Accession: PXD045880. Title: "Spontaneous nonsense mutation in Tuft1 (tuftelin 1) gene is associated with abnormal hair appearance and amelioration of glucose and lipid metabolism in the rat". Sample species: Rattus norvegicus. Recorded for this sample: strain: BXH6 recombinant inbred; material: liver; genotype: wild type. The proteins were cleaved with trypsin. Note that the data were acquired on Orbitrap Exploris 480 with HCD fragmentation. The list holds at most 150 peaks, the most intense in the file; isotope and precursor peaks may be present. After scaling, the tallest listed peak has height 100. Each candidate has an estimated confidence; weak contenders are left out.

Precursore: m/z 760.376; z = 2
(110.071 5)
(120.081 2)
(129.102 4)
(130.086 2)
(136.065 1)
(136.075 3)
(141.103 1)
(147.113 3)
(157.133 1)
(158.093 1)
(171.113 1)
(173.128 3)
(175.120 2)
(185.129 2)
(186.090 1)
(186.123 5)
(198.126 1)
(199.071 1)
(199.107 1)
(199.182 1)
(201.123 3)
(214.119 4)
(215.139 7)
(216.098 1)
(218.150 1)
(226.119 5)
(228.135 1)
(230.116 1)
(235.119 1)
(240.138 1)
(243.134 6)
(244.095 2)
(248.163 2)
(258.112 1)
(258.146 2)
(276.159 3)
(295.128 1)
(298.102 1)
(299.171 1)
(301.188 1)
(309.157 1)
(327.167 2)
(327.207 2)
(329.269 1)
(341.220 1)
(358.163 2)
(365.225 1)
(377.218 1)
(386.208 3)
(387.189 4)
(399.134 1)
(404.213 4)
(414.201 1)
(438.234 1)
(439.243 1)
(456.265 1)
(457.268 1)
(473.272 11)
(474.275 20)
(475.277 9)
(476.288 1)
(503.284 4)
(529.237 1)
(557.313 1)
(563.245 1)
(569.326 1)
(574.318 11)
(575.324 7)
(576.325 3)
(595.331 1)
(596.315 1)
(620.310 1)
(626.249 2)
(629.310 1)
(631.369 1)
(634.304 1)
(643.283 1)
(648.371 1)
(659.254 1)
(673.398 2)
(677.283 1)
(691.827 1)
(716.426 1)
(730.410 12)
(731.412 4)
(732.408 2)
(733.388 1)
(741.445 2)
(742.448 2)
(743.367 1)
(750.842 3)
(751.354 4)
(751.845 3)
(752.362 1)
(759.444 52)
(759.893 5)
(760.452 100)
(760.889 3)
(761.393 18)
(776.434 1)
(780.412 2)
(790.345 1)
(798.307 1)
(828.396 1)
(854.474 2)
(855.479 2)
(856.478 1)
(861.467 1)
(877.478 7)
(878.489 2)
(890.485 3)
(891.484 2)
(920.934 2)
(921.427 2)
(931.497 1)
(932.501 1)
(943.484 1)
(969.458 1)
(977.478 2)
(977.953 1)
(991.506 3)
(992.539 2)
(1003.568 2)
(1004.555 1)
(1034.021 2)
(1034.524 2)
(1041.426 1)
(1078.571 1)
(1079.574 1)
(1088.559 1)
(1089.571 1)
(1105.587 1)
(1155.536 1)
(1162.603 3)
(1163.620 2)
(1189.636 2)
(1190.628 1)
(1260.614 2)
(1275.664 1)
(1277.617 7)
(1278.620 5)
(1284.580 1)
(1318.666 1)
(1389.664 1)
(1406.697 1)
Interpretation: IEDGNNFGVAVQEK (99%)
Matched intensity: 26%; Bond coverage: 12 of 13; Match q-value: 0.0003
Ions assigned: y7 at 730.410, y5 at 574.318, a2 at 215.139, y8 at 877.478, y5 isotope at 575.324, y12 at 1277.617, b2 at 243.134, y12 isotope at 1278.620, y4 at 503.284, y1-H2O at 129.102, y7 isotope at 731.412, precursor-H2O++ at 751.354, y3 at 404.213, y3-NH3 at 387.189, y1 at 147.113, y5 2nd isotope at 576.325, y9 at 991.506, y2 at 276.159, y11 at 1162.603, y3-H2O at 386.208, imm(F) at 120.081, y8 isotope at 878.489, b3 at 358.163, y2-H2O at 258.146, y6 at 673.398, y1-NH3 at 130.086, b6-NH3 at 626.249, y7 2nd isotope at 732.408, y10-NH3 isotope at 1089.571, y10-NH3 at 1088.559, int(GVA) at 228.135, y10 at 1105.587, b5 at 529.237, b7 at 790.345, int(AVQ) at 299.171